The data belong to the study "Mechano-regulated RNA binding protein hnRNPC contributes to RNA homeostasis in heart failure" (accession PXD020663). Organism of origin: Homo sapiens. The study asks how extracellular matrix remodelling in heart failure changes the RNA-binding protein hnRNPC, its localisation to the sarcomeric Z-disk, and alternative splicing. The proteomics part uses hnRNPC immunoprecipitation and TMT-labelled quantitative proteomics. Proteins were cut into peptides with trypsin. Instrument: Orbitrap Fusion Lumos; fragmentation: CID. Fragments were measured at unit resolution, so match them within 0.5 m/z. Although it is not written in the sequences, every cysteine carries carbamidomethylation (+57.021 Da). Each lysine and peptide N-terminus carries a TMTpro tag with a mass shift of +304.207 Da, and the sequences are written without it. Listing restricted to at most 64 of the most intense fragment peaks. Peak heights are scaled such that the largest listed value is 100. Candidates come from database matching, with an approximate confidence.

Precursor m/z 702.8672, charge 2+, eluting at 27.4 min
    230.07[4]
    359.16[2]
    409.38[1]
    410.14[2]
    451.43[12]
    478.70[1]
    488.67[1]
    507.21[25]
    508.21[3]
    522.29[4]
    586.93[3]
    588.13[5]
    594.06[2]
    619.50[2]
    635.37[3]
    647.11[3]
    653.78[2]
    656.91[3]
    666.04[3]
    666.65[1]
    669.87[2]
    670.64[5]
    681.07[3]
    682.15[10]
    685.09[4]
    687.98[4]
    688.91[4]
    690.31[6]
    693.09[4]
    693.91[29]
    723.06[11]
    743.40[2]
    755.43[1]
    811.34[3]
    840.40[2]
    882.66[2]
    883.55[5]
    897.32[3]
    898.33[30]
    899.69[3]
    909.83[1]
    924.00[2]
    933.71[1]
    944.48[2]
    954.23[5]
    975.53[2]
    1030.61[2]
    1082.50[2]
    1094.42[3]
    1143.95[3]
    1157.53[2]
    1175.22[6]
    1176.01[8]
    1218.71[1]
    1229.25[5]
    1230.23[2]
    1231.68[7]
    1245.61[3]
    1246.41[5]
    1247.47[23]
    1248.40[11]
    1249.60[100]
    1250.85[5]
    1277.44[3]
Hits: {"SDSECAK": "95%"}
Mods: only the fixed ones | Theoretical neutral mass: 1403.7212 Da | Precursor error: -0.9 ppm | Share of listed intensity explained: 32% | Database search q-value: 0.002 | Peptide ends: one end was not made by the enzyme
Fragment annotation: 451.43 = y1+ | 507.21 = b2+ | 508.21 = b2+ M+1 | 522.29 = y2+ | 594.06 = b3+ | 682.15 = y3+ | 693.91 = p-H2O++ | 723.06 = b4+ | 811.34 = y4+ | 898.33 = y5+ | 954.23 = b6+